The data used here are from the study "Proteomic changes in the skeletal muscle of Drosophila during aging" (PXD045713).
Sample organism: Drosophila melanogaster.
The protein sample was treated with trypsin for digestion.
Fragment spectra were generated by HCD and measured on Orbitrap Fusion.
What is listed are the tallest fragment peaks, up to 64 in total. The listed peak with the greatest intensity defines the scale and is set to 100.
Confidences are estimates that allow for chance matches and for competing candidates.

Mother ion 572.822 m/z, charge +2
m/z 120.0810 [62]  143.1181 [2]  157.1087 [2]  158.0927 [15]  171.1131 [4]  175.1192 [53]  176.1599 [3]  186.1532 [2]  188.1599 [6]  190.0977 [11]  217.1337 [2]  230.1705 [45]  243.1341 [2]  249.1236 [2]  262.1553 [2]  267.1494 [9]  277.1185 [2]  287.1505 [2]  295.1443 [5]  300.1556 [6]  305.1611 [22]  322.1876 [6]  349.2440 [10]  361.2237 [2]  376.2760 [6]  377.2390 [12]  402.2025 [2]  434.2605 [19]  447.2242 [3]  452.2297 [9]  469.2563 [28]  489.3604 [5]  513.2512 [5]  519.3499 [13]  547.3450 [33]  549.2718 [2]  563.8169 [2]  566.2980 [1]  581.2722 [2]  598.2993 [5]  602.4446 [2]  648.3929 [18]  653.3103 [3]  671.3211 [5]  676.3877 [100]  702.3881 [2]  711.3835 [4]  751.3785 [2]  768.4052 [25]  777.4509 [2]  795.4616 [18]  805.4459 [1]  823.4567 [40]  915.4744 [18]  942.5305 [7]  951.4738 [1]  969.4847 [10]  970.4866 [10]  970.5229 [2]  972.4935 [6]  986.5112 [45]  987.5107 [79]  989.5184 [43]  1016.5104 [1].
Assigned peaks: y1 = 175.1192, y2 = 322.1876, y3 = 469.2563, y4 = 598.2993, y5 = 711.3835, y6 = 768.4052, b1 = 377.2390, b2 = 434.2605, b3 = 547.3450, b4 = 676.3877, b5 = 823.4567, b6 = 970.5229, y1-H2O = 157.1087, y1-NH3 = 158.0927, y2-NH3 = 305.1611, y3-NH3 = 452.2297, y4-NH3 = 581.2722, y6-NH3 = 751.3785, b5-H2O = 805.4459, a1 = 349.2440, a3 = 519.3499, a4 = 648.3929, a5 = 795.4616, a6 = 942.5305, prec-H2O^2 = 563.8169, internal GL-CO = 143.1181, internal GL = 171.1131, internal LE = 243.1341, internal EF-CO = 249.1236, internal FF-CO = 267.1494, internal EF = 277.1185, internal FF = 295.1443, internal GLE = 300.1556, internal GLEF = 447.2242, imm F = 120.0810, tag ion = 230.1705
Putative IDs:
1. (tmt)-FGLEFFR [0.99]
Modified residues: a TMT 6/10/11-plex tag on the N-terminus
Formula: C54[13C]4H82N11[15N]O12
Calculated monoisotopic mass: 1143.6280 Da
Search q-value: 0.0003
Precursor neutral mass: 1143.629 Da
Order not fixed by the main ion series: none